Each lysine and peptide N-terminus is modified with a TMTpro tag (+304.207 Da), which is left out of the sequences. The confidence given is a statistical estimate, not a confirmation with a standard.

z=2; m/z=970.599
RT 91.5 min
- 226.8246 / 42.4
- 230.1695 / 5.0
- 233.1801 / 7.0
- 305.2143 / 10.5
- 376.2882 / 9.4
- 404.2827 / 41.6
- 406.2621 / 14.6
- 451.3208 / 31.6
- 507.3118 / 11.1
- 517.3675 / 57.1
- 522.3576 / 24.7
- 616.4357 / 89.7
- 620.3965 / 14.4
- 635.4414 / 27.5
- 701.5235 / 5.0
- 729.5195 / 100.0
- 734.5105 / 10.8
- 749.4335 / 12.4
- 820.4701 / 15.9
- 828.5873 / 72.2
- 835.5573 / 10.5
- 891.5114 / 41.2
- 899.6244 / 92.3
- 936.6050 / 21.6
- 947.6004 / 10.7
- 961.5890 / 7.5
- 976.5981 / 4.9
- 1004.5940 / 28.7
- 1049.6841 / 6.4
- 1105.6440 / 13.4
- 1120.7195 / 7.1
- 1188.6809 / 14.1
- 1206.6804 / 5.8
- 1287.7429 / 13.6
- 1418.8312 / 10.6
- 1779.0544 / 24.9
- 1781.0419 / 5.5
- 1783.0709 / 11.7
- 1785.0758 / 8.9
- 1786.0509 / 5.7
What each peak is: 451.3208 [y(1)], 522.3576 [y(2)], 635.4414 [y(3)], 734.5105 [y(4)], 835.5573 [y(5)], 936.6050 [y(6)], 1049.6841 [y(7)], 1120.7195 [y(8)], 406.2621 [b(1)], 507.3118 [b(2)], 620.3965 [b(3)], 749.4335 [b(4)], 820.4701 [b(5)], 891.5114 [b(6)], 1004.5940 [b(7)], 1105.6440 [b(8)], 1206.6804 [b(9)], 1418.8312 [b(11)], 1188.6809 [b(9)-H2O], 1287.7429 [b(10)-H2O], 976.5981 [a(7)], 961.5890 [precursor-H2O++], 305.2143 [whole tag]
Suggested sequence: TTLT(fo)AAITTVLAK (90%)
PTMs: formylation on T4 | Bond coverage: 12 of 12 | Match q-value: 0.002 | Observed mass: 1939.183 Da | Order taken from the database: none

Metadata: The digestion used trypsin. Mass spectrometer used: Orbitrap Fusion Lumos.